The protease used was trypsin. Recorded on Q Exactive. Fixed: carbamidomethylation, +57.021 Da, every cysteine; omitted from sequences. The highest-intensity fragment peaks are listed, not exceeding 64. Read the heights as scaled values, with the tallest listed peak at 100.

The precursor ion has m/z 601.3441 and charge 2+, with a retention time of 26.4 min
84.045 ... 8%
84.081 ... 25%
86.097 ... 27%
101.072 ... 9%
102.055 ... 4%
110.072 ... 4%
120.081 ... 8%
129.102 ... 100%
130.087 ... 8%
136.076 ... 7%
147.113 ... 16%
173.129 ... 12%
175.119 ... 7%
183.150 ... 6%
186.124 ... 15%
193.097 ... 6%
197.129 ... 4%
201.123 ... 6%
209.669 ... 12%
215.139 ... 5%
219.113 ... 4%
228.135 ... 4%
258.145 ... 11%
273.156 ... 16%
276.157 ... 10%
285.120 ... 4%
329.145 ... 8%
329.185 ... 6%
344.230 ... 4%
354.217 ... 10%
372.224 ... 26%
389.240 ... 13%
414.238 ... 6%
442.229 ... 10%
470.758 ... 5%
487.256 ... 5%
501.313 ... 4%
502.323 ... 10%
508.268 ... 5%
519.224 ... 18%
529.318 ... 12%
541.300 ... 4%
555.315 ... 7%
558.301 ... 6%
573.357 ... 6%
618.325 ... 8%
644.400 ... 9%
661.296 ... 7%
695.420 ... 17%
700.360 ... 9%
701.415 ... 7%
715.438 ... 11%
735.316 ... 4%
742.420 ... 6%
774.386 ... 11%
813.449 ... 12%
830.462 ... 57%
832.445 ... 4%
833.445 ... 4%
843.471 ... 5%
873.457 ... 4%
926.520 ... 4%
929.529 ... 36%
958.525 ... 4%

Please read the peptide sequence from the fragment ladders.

Precursor (2+) at m/z 601.3441: neutral mass 1200.674 Da.

Reading from the C-terminal end, the y series starts at water plus a proton (19.018):
y1 147.113: +128.095 = K
y2 276.157: +129.044 = E
y3 389.240: +113.083 = L/I
y4 502.323: +113.083 = L/I
y5 573.357: +71.034 = A
y6 644.400: +71.043 = A
y7 715.438: +71.038 = A
y8 830.462: +115.024 = D
y9 929.529: +99.067 = V
Step from the final y ion to the whole peptide (MH+): 272.15 = residues not identified by this step

We read the b series from the N-terminus, starting from a proton (1.007):
b(n) 273.156: +272.149 = residues not identified by this step
b(n) 372.224: +99.068 = V
b(n) 487.256: +115.032 = D
b(n) 700.360: +213.104 = a mass that would fit G + R, or N + V
b(n) 813.449: +113.089 = L/I
b(n) 926.520: +113.071 = L/I
The whole peptide (MH+ - H2O) lies 257.15 above the last b ion, matching a mass that would fit E + K, or R + T

Together the steps give [gap 272.149]VDAAALLEK, with each open stretch written as its mass. Leu and Ile weigh the same, so both are written L.

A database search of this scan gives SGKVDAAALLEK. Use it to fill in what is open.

272.149 = SGK (calculated 272.148)
Whole peptide: calculated 1200.671 Da, measured 1200.674.

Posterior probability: 99%
Ions assigned:
84.045	imm E-H2O
84.081	imm K-NH3
86.097	imm L/I
102.055	imm E
129.102	y1-H2O
130.087	y1-NH3
147.113	y1
186.124	int GK
258.145	y2-H2O
273.156	b3
276.157	y2
329.145	int DAAA
344.230	a4
354.217	b4-H2O
372.224	b4
389.240	y3
414.238	int KVDA
487.256	b5
502.323	y4
529.318	y10^2
573.357	y5
644.400	y6
700.360	b8
715.438	y7
813.449	b9
830.462	y8
926.520	b10
929.529	y9